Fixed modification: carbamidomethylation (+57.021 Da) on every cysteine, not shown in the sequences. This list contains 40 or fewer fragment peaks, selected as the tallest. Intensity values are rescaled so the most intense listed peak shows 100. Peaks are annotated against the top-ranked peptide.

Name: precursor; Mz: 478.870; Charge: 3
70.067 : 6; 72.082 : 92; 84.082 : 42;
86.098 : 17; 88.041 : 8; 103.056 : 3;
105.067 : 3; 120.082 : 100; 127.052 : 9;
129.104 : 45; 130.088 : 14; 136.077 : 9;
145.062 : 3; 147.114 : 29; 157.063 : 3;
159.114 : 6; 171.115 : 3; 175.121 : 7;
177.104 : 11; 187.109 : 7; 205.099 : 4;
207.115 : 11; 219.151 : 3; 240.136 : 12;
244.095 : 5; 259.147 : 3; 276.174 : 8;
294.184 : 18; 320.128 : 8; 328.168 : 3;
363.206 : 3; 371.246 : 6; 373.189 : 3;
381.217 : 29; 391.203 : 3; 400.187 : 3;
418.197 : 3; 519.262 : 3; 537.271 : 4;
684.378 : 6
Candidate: unknown
Measured neutral mass: 1433.588 Da

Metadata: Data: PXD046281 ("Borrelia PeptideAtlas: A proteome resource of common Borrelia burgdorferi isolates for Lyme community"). The material is from Borreliella burgdorferi. The sample: strain: B31; time: stationary phase; method: Q Exactive.